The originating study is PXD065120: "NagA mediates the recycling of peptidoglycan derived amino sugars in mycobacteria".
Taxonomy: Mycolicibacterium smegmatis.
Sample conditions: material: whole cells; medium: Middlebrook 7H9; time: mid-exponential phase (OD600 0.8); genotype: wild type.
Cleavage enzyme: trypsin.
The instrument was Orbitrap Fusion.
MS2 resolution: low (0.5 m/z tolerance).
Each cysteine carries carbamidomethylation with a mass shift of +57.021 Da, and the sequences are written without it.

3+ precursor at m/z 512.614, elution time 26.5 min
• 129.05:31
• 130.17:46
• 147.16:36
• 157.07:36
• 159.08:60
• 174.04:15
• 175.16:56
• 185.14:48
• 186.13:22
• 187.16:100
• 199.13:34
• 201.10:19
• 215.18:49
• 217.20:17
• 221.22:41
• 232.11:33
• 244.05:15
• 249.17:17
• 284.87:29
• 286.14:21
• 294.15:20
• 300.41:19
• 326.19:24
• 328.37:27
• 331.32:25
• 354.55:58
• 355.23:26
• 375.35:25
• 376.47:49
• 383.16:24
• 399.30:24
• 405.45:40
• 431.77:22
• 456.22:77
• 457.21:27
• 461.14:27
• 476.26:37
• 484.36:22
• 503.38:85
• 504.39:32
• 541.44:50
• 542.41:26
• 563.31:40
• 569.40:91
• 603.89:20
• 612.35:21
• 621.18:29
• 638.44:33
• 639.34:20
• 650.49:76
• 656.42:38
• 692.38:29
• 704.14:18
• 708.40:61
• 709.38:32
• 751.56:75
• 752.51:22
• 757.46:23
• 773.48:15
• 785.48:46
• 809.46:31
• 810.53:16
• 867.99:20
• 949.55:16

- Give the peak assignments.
  147.16 y1; 376.47 y6^2; 399.30 b4; 431.77 y7-H2O^2; 456.22 b5; 457.21 b5 isotope; 484.36 y8^2; 503.38 y4; 504.39 y4 isotope; 569.40 b6 or y10^2; 650.49 y5; 656.42 b7; 751.56 y6; 752.51 y6 isotope; 785.48 b8; 949.55 y8-H2O

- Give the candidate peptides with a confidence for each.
  RQGGGISETFTVRK
ID confidence: firm, 99%

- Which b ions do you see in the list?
  b4, b5, b7 and b8.

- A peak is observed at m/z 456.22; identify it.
  That peak, m/z 456.22, is b5: the first 5 residues (RQGGG), charge 1+.